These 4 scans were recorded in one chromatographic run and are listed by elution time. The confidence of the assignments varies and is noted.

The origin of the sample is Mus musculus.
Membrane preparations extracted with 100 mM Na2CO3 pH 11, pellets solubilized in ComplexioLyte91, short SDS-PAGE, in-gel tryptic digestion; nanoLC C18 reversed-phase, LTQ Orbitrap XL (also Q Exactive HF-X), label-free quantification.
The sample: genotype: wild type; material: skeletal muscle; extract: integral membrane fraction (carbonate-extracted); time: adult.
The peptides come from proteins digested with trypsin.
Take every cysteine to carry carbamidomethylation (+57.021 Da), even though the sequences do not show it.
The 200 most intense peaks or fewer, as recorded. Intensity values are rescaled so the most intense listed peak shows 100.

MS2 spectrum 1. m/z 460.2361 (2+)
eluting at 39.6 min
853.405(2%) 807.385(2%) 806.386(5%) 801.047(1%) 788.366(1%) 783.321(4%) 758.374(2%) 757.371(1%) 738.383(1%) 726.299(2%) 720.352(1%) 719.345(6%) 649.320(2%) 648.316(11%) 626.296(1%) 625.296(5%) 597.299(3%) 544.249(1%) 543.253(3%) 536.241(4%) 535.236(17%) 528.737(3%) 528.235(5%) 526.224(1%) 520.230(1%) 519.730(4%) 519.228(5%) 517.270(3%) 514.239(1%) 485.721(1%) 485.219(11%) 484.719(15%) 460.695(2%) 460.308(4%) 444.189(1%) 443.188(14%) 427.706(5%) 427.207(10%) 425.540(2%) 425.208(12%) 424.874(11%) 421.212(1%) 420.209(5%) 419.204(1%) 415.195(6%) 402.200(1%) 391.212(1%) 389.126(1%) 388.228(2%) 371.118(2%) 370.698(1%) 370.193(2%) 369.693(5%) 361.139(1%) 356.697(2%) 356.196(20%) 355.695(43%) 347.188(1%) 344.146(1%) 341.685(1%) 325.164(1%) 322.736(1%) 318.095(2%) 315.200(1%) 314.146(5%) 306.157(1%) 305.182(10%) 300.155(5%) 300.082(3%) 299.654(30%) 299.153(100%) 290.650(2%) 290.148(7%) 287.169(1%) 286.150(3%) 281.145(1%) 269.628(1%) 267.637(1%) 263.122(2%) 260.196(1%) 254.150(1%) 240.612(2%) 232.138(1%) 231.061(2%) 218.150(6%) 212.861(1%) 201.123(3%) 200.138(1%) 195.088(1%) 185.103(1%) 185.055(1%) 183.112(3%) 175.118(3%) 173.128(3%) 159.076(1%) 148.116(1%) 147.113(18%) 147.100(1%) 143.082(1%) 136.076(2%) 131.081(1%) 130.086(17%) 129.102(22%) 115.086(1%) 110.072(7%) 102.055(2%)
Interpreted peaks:
648.316  y5
719.345  y6
806.386  y7
517.270  y4
183.112  b2-H2O
201.123  b2
175.118  y1
173.128  a2
102.055  immonium E
649.320  y5 13C
388.228  y3
807.385  y7 13C
720.352  y6 13C
254.150  b3-H2O
788.366  y7-H2O
232.138  y2
514.239  b5-H2O
First choice: LSAMEK[Formyl]GR
P(correct): 40%

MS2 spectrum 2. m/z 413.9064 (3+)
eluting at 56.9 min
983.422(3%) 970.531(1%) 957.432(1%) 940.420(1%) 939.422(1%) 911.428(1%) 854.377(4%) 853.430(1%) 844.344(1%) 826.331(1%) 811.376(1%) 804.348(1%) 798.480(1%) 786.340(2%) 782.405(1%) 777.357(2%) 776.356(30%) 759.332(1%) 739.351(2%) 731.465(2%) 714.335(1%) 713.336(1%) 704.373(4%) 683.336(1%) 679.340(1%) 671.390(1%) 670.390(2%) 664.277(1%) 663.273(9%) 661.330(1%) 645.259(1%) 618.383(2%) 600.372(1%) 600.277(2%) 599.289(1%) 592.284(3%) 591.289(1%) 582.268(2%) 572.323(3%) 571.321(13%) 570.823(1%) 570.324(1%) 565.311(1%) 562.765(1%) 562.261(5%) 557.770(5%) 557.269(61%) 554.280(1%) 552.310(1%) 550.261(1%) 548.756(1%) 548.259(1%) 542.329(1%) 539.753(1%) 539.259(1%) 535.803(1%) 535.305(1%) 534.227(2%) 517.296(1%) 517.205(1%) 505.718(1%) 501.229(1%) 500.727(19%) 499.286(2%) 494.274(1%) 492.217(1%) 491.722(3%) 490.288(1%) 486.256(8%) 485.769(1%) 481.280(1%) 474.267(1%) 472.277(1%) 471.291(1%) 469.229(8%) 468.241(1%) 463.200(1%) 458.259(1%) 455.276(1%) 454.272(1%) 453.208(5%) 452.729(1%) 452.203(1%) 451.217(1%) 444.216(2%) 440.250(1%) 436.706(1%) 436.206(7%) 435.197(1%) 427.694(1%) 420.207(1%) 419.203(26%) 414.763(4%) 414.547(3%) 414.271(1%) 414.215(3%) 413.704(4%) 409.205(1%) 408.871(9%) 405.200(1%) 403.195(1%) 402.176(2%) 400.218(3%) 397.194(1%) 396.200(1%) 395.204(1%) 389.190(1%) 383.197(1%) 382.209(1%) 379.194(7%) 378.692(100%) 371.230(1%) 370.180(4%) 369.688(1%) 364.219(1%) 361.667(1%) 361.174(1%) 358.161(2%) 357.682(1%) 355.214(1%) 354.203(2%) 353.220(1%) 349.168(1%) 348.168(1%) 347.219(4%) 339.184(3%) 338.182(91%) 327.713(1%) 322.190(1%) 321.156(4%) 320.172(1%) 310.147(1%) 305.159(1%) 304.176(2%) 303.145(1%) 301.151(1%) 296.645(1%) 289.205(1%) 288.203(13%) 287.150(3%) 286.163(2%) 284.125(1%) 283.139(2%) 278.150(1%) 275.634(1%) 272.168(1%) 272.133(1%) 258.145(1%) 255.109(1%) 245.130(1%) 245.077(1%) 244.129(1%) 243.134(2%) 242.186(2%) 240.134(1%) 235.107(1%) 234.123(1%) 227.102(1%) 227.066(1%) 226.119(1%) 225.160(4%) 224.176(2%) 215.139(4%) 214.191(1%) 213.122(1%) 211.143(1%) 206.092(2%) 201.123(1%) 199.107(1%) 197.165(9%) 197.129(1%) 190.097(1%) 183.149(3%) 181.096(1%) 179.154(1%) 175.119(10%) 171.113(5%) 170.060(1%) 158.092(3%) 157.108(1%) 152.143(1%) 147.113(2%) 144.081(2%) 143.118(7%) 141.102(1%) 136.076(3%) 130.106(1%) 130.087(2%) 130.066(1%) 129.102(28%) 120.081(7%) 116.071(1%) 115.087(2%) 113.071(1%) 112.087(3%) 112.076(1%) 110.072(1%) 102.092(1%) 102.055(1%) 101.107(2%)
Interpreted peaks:
288.203  y2
571.321  y5
175.119  y1
143.118  a2
171.113  b2
112.087  immonium R-NH3
158.092  y1-NH3
572.323  y5 13C
670.390  y6
101.107  immonium K
286.163  y5^2+
242.186  a3
570.324  b6
289.205  y2 13C
535.305  y10^2+
468.241  b10-NH3^2+
474.267  y4
485.769  y9^2+
970.531  y9
671.390  y6 13C
798.480  y7
157.108  y1-H2O
552.310  b6-H2O
542.329  a6
535.803  y10^2+ 13C
First choice: VAVGDKVPADIR
P(correct): 30%
Next best: VAVGDKVPADLR (confidence 30%)
The sequence fits with Ile and with Leu.

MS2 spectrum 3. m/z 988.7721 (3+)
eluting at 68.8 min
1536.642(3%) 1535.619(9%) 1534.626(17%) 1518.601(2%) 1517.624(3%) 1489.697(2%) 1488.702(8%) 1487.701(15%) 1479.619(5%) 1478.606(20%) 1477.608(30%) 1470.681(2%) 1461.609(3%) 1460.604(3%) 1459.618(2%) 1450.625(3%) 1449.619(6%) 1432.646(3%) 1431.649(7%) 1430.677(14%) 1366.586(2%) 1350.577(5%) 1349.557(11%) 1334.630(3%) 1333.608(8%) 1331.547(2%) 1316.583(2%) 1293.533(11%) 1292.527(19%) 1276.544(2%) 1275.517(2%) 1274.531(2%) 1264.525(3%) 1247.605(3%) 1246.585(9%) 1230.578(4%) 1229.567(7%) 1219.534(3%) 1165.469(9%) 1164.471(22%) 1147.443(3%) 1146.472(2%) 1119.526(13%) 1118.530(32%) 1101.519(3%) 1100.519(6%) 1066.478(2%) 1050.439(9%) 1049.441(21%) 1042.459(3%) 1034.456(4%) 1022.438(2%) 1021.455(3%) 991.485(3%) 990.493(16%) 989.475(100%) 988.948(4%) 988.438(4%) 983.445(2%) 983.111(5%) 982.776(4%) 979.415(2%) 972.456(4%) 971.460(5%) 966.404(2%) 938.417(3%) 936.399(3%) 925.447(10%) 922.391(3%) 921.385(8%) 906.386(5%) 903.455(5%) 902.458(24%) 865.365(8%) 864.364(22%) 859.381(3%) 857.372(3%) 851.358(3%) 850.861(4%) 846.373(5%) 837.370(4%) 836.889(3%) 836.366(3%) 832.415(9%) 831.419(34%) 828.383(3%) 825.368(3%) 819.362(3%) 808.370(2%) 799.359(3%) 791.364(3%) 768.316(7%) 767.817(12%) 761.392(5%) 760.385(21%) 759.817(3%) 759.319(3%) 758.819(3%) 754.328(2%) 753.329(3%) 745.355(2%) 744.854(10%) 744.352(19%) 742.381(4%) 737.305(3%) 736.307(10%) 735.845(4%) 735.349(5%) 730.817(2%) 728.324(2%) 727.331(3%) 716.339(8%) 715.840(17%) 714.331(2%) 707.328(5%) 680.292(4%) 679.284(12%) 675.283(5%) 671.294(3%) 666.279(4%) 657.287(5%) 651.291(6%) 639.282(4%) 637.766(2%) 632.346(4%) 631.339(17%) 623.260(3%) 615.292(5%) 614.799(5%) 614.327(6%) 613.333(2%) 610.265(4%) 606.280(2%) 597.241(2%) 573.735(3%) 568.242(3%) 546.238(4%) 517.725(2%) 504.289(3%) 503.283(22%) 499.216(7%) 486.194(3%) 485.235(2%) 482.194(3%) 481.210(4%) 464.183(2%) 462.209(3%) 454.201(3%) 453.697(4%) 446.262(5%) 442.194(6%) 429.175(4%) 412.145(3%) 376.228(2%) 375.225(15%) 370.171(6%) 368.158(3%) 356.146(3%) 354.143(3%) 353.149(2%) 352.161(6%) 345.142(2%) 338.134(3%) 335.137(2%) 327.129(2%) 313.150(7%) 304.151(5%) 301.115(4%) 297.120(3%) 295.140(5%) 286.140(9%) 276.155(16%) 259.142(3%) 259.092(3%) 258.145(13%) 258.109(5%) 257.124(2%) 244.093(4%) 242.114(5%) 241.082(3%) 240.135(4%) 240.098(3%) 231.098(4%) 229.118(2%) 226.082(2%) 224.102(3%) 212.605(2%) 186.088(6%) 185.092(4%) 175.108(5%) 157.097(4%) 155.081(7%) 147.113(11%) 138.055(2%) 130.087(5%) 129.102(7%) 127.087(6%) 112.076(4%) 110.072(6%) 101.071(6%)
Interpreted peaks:
831.419  y8
1118.530  y11
1477.608  b13
902.458  y9
864.364  b7
503.283  y5
1164.471  b10
1049.441  b9
760.385  y7
1478.606  b13 13C
1292.527  b11
744.352  y15^2+
715.840  y14^2+
1534.626  b14
631.339  y6
276.155  y2
375.225  y3
1487.701  y15
1430.677  y14
258.145  y2-H2O
1119.526  y11 13C
767.817  b14^2+
679.284  b5
1349.557  b12
1293.533  b11 13C
147.113  y1
736.307  b6
744.854  y15^2+ 13C
1050.439  b9 13C
832.415  y8 13C
1246.585  y12
1165.469  b10 13C
1535.619  b14 13C
1488.702  y15 13C
1333.608  y13
865.365  b7 13C
716.339  y14^2+ 13C
921.385  b8
155.081  int. GP
129.102  y1-H2O
1229.567  y12-NH3
768.316  b14^2+ 13C
313.150  int. PSQ
186.088  int. GQ
651.291  a5
1100.519  y11-H2O
370.171  int. QGPS
110.072  immonium H
101.071  immonium Q
127.087  int. GP-CO
1449.619  a13
442.194  int. PSQE
707.328  y14-NH3^2+
1479.619  b13 13C2
130.087  y1-NH3
903.455  y9 13C
446.262  y4
258.109  int. QE
675.283  b12^2+
614.799  y12-H2O^2+
295.140  int. PSQ-H2O
761.392  y7 13C
735.349  y15-H2O^2+
242.114  int. GPS
615.292  y12-NH3^2+
983.111  p-H2O^3+ 13C
666.279  b12-H2O^2+
244.093  int. QD
735.845  y15-H2O^2+ 13C
301.115  int. GQD
632.346  y6 13C
1230.578  y12-NH3 13C
157.097  int. PS-CO
850.861  b16-H2O^2+
185.092  int. PS
231.098  a2
982.776  p-H2O^3+
680.292  b5 13C
837.370  a7 13C
429.175  int. QGQD
742.381  y7-H2O
241.082  b2-H2O
836.366  a7
1021.455  a9
356.146  b3
759.319  b14-H2O^2+ 13C
504.289  y5 13C
259.092  b2
922.391  b8 13C
836.889  y17^2+
828.383  y17-NH3^2+
1450.625  a13 13C
240.098  int. QE-H2O
737.305  b6 13C
338.134  b3-H2O
224.102  int. GPS-H2O
759.817  b14-H2O^2+ 13C2
1042.459  y21-NH3^2+
851.358  b16-H2O^2+ 13C
1101.519  y11-H2O 13C
758.819  b14-H2O^2+
1147.443  b10-NH3
573.735  b10-H2O^2+
1489.697  y15 13C2
1331.547  b12-H2O
983.445  p-H2O^3+ 13C2
613.333  y6-H2O
1274.531  b11-H2O
257.124  int. QGA
1275.517  b11-NH3
345.142  int. SQE
1146.472  b10-H2O
979.415  b18-H2O^2+
229.118  int. VE
376.228  y3 13C
1316.583  y13-NH3
606.280  int. PWHGQ
327.129  int. SQE-H2O
745.355  y15^2+ 13C2
637.766  b11-H2O^2+
1470.681  y15-NH3
First choice: [Formyl]-ETPWHGQGQDQGQGPSQESAAEQGAVEK
P(correct): 70%
Next best: ET[Formyl]PWHGQGQDQGQGPSQESAAEQGAVEK (confidence 15%)
The doubt is over which residue is modified.

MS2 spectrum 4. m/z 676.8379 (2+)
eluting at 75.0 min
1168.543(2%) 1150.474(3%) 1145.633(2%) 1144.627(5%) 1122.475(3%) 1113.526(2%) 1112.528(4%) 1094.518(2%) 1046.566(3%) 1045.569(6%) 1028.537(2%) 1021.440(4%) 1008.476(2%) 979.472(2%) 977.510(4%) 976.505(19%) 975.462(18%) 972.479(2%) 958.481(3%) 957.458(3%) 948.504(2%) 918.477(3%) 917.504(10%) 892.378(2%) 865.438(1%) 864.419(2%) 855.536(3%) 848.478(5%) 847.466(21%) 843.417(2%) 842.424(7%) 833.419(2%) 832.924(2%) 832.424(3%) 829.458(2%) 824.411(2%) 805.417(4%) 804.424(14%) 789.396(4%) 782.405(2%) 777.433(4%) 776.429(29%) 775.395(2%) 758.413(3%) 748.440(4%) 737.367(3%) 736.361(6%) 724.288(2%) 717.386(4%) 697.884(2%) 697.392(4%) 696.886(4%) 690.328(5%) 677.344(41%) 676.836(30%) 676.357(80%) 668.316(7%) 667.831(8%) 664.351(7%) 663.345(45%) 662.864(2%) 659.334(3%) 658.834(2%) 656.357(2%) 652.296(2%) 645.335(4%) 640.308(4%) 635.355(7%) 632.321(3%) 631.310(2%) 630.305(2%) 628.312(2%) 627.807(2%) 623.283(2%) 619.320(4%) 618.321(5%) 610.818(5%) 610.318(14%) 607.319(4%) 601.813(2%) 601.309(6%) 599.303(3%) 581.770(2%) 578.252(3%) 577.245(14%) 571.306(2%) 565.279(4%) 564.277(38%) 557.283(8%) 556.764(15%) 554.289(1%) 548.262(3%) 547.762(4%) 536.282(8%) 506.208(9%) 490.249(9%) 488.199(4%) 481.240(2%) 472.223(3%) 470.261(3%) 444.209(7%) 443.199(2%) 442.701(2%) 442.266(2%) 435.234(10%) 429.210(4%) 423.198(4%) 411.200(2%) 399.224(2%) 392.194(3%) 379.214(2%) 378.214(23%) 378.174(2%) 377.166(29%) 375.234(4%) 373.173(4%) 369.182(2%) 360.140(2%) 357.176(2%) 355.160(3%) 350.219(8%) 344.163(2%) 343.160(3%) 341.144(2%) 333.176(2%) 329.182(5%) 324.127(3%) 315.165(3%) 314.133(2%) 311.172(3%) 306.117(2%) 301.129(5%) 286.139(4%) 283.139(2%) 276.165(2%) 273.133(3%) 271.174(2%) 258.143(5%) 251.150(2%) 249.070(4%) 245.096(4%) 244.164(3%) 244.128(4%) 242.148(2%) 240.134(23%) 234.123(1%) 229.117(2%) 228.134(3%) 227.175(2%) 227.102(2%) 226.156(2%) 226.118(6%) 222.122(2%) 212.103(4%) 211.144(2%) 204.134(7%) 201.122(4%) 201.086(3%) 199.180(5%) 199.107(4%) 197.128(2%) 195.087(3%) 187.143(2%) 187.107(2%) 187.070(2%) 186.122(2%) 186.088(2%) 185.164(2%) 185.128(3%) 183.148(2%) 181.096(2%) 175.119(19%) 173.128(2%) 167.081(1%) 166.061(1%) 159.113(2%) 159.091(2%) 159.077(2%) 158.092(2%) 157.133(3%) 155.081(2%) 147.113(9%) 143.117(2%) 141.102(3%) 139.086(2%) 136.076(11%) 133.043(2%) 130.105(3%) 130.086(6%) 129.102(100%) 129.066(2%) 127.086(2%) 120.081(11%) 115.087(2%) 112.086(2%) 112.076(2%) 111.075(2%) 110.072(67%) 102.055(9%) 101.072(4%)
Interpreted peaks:
110.072  immonium H
663.345  b6
677.344  p^2+ 13C
564.277  b5
676.836  p^2+
776.429  b7
377.166  y3
378.214  b3
240.134  int. EK-H2O
847.466  b8
976.505  b9
975.462  y9
556.764  y10^2+
577.245  y5
610.318  b11^2+
435.234  b4
506.208  y4
102.055  immonium E
667.831  p-H2O^2+
536.282  a5
350.219  a3
444.209  int. AEKD
664.351  b6 13C
601.309  b11-H2O^2+
690.328  y6
329.182  int. AEK
610.818  b11^2+ 13C
258.143  int. EK
565.279  b5 13C
547.762  y10-H2O^2+
373.173  int. EKD
423.198  int. HGEV
777.433  b7 13C
1112.528  y10
286.139  int. GEV
645.335  b6-H2O
488.199  y4-H2O
249.070  y2
201.122  int. EV-CO
244.128  int. KD
977.510  b9 13C
789.396  y7
578.252  y5 13C
157.133  int. IA-CO
195.087  int. HG
311.172  int. AEK-H2O
758.413  b7-H2O
355.160  int. EKD-H2O
324.127  int. HGE
957.458  y9-H2O
201.086  int. AE
185.128  int. IA
548.262  y10-H2O^2+ 13C
251.150  int. LH
360.140  y3-NH3
306.117  int. HGE-H2O
829.458  b8-H2O
379.214  b3 13C
442.266  int. IAEK
399.224  int. GEVI
1113.526  y10 13C
601.813  b11-H2O^2+ 13C
187.070  int. GE
229.117  int. EV
111.075  immonium H 13C
159.077  int. GE-CO
1094.518  y10-H2O
First choice: [Formyl]-VLHGEVIAEKDD
P(correct): 90%